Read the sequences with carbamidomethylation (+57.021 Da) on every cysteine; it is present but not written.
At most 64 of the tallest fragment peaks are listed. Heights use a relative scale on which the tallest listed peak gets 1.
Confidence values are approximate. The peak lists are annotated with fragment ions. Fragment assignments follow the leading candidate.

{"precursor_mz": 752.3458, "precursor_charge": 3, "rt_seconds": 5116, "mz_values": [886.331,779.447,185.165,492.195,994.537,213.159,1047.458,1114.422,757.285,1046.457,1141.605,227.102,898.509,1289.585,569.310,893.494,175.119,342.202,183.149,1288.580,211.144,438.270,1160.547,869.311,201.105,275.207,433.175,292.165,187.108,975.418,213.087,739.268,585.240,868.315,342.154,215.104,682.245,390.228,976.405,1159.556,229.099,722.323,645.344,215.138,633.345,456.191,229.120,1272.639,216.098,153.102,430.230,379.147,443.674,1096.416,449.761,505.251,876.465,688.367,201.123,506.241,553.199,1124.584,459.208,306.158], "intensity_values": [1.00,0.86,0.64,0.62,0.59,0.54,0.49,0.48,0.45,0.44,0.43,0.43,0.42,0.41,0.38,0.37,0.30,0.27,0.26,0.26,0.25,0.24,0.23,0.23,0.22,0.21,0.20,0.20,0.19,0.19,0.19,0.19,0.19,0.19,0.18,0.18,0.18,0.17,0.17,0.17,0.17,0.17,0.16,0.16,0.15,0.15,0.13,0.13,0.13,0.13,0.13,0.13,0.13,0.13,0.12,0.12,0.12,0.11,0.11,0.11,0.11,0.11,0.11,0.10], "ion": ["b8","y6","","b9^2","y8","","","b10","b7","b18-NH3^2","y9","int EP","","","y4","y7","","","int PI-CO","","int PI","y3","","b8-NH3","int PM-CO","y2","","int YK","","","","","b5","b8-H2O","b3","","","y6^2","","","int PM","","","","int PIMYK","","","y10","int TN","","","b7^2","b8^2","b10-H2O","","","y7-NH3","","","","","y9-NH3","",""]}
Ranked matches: {"FGHNEGDEPMFTNPIMYKK": "99%"}
PTMs: none | Chemical formula: C101H147N25O30S2 | Monoisotopic mass: 2254.0187 Da | Precursor error: -1.4 ppm | Bond coverage: 12 of 18 | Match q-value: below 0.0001 | Source protein: 2-oxoglutarate dehydrogenase E1 component (sucA, Q5LXC7) | Protein's organism: Ruegeria pomeroyi

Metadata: Species in the dataset: Alteromonas macleodii and Ruegeria pomeroyi DSS-3. The sample: strain: DSS-3; material: cells; medium: acetate. Protease: trypsin. Acquired on Orbitrap Fusion.